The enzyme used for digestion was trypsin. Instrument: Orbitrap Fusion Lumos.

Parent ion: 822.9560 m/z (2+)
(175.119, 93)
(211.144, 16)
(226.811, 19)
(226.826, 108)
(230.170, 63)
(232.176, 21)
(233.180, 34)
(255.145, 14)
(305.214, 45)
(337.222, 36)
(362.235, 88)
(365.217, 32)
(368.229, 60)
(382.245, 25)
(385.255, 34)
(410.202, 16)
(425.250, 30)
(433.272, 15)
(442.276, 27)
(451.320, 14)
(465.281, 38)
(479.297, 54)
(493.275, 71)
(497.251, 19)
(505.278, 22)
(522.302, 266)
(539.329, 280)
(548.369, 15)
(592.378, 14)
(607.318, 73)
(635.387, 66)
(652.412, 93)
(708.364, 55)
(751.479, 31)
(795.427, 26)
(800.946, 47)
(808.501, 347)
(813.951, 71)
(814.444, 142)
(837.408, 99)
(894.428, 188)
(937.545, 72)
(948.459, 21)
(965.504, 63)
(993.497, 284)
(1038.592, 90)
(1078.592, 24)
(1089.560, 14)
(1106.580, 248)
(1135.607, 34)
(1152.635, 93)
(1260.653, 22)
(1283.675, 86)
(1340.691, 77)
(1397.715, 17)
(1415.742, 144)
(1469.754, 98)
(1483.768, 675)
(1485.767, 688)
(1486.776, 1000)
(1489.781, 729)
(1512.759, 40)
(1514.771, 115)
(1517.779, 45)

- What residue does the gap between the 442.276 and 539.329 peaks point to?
  The match is proline (P): gap 97.053, residue mass 97.053.

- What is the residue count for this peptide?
  13 residues in total.

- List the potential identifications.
  [TMTpro]-GMNTEGVLPGPLR, confident

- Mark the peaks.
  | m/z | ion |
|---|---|
| 175.12 | y1 |
| 211.14 | internal LP |
| 305.21 | intact tag |
| 362.24 | b1 |
| 365.22 | internal LPGP |
| 368.23 | y3-NH3 |
| 385.26 | y3 |
| 425.25 | y4-NH3 |
| 442.28 | y4 |
| 465.28 | a2 |
| 493.28 | b2 |
| 522.30 | y5-NH3 |
| 539.33 | y5 |
| 607.32 | b3 |
| 635.39 | y6-NH3 |
| 652.41 | y6 |
| 708.36 | b4 |
| 751.48 | y7 |
| 808.50 | y8 |
| 813.95 | prec-H2O++ |
| 814.44 | prec-NH3++ |
| 837.41 | b5 |
| 894.43 | b6 |
| 937.55 | y9 |
| 965.50 | a7 |
| 993.50 | b7 |
| 1038.59 | y10 |
| 1078.59 | a8 |
| 1089.56 | b8-NH3 |
| 1106.58 | b8 |
| 1135.61 | y11-NH3 |
| 1152.64 | y11 |
| 1260.65 | b10 |
| 1283.68 | y12 |
| 1340.69 | b11-NH3 |